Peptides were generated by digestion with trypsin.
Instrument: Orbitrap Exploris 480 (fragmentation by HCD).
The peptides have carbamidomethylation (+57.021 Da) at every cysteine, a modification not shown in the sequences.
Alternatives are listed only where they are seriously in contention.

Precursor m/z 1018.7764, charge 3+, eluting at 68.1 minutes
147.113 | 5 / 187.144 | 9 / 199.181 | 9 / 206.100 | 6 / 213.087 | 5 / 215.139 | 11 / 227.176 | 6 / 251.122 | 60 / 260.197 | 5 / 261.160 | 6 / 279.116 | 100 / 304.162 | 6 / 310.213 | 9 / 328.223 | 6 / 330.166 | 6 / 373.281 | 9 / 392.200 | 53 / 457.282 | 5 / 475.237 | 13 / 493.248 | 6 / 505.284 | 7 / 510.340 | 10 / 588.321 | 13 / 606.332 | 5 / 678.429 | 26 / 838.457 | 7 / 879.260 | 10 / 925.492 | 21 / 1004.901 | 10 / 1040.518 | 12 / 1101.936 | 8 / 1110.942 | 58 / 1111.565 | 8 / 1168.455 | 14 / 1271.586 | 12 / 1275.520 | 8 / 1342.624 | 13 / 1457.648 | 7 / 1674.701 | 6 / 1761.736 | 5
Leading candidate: MFIITIDPDSCSGCDACADSCPAHLLK - very high
PTMs: only the fixed ones
Elemental formula: C126H200N34O44S5
Precursor error: +0.4 ppm
Bond coverage: 21 of 26
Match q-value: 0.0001
Peak identities: 279.116: b2+ | 251.122: a2+ | 1110.942: y20++ | 392.200: b3+ | 678.429: y6+ | 925.492: y8+ | 1168.455: y21++ | 1342.624: y12+ | 588.321: b5-H2O+ | 1271.586: y11+ | 1040.518: y9+ | 215.139: int IT | 1004.901: y18++ | 510.340: y4+ | 199.181: int II-CO | 187.144: y3++ | 310.213: int IIT-H2O | 373.281: y3+ | 1275.520: y23++ | 1111.565: y10+ | 1101.936: y20-H2O++ | 1457.648: y13+ | 838.457: y7+ | 505.284: b4+ | 330.166: int TID | 1674.701: y15+ | 227.176: int II | 328.223: int IIT | 261.160: int FI | 147.113: y1+ | 606.332: b5+ | 213.087: int DP | 1761.736: y16+ | 260.197: y2+